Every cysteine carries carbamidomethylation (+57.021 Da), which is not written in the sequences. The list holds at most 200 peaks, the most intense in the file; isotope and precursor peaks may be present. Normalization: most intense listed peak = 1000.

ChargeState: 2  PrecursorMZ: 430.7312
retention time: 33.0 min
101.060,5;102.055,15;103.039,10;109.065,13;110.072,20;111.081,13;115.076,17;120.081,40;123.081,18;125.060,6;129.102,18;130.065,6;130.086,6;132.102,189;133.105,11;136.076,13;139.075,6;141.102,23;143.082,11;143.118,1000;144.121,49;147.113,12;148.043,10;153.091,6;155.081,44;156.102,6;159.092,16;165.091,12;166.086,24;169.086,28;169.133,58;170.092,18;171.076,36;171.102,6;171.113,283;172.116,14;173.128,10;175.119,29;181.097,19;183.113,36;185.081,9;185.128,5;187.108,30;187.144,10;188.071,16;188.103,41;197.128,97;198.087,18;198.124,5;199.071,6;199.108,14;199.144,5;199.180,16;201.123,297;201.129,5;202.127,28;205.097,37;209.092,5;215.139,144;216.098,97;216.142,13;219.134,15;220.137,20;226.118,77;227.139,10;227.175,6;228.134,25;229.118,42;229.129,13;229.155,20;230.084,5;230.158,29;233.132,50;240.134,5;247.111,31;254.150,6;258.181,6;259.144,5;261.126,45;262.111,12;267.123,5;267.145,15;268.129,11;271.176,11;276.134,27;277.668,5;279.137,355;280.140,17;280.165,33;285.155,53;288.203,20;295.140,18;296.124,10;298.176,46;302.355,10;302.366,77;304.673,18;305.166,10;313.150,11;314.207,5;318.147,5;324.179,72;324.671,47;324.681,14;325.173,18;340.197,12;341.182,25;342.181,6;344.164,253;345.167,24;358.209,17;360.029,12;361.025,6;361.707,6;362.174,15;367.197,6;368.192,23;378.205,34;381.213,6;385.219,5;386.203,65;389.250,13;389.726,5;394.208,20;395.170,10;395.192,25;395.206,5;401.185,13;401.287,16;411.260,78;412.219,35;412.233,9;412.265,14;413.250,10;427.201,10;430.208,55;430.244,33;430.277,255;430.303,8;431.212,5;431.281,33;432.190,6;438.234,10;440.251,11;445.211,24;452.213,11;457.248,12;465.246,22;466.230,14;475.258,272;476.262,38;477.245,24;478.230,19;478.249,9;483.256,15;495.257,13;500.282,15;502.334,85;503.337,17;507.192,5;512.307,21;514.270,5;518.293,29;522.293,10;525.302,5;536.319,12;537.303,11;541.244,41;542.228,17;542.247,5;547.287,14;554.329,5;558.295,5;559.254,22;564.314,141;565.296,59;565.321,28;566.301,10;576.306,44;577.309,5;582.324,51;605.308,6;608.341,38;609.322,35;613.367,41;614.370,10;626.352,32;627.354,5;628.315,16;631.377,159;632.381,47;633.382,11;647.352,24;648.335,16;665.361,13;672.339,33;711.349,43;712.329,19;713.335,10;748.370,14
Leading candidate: GLNTPVM(+15.99)L (prob. 99%)
Mods: oxidation on M7
Elemental formula: C37H65N9O12S
Calculated mass: 859.4473 Da
Precursor error: +0.6 ppm
Explained intensity: 57%
Bonds covered: 6 of 7
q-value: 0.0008
Observed mass: 859.448 Da
Cleavage: one end was not made by the enzyme
Fragment matches: 132.102 y1 +L, 279.137 y2 +M(+15.99), 378.205 y3 +V, 475.258 y4 +P, 576.306 y5 +T, 171.113 b2 +GL, 285.155 b3 +N, 386.203 b4 +T, 483.256 b5 +P, 582.324 b6 +V, 215.139 y2-CH4SO, 261.126 y2-H2O, 314.207 y3-CH4SO, 411.260 y4-CH4SO, 457.248 y4-H2O, 512.307 y5-CH4SO, 558.295 y5-H2O, 626.352 y6-CH4SO, 672.339 y6-H2O, 267.145 b3-H2O, 268.129 b3-NH3, 368.192 b4-H2O, 465.246 b5-H2O, 466.230 b5-NH3, 564.314 b6-H2O, 565.296 b6-NH3, 665.361 b7-CH4SO, 711.349 b7-H2O, 712.329 b7-NH3, 143.118 a2, 358.209 a4, 554.329 a6, 169.133 internal PV-CO, 181.097 internal TP-H2O, 188.103 internal NT-CO, 197.128 internal PV, 198.087 internal NT-H2O, 199.108 internal TP, 216.098 internal NT, 228.134 internal LN, 247.111 internal VM(+15.99), 280.165 internal TPV-H2O, 295.140 internal NTP-H2O, 298.176 internal TPV, 313.150 internal NTP, 344.164 internal PVM(+15.99), 412.219 internal NTPV, 445.211 internal TPVM(+15.99), 133.105 y1+i, 144.121 a2+i, 172.116 b2+i, 216.142 y2-CH4SO+i, 280.140 y2+i, 345.167 internal PVM(+15.99)+i, 412.265 y4-CH4SO+i, 476.262 y4+i, 565.321 b6-H2O+i, 566.301 b6-NH3+i, 577.309 y5+i, 627.354 y6-CH4SO+i, 713.335 b7-NH3+i

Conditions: Origin (species): Legionella pneumophila. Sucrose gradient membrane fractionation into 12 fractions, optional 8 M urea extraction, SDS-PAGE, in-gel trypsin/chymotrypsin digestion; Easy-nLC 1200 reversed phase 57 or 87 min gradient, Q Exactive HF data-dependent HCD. The sample was digested using trypsin. Which fragmentation method? HCD.